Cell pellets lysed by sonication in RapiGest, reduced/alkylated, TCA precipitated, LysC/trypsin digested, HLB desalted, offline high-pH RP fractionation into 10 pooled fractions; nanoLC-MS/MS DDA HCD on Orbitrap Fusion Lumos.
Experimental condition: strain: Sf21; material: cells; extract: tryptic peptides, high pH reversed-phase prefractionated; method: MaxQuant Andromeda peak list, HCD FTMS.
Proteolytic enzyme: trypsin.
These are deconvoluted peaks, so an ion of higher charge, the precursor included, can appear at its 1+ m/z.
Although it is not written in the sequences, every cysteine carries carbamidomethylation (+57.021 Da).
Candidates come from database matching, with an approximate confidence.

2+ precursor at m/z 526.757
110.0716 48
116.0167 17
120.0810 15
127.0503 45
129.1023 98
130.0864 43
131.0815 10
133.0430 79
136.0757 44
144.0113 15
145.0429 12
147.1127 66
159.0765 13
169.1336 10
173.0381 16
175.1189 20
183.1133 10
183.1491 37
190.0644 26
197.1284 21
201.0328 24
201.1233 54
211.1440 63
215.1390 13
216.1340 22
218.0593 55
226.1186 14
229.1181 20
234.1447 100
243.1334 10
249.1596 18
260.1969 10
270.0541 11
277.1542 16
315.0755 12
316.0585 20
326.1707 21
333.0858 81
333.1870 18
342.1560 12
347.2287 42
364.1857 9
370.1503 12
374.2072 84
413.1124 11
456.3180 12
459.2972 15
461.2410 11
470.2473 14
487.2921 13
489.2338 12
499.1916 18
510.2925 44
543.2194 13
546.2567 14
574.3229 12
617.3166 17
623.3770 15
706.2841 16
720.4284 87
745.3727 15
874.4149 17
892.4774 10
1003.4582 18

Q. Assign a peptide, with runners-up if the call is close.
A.
1) CGDPLYISK: 99%

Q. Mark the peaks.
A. y1+ (147.1127), y2+ (234.1447), y3+ (347.2287), y4+ (510.2925), y5+ (623.3770), y6+ (720.4284), y8+ (892.4774), b2+ (218.0593), b3+ (333.0858), b5+ (543.2194), b6+ (706.2841), y1-H2O+ (129.1023), y1-NH3+ (130.0864), y2-H2O+ (216.1340), b3-H2O+ (315.0755), a1+ (133.0430), a2+ (190.0644), internal IS-H2O (183.1133), internal PL-CO (183.1491), internal IS (201.1233), internal PL (211.1440), internal LY-CO (249.1596), internal LY (277.1542), internal DPL (326.1707), internal YIS (364.1857), internal PLY (374.2072), internal PLYI (487.2921), internal DPLY (489.2338), internal PLYIS (574.3229), imm(Y) (136.0757)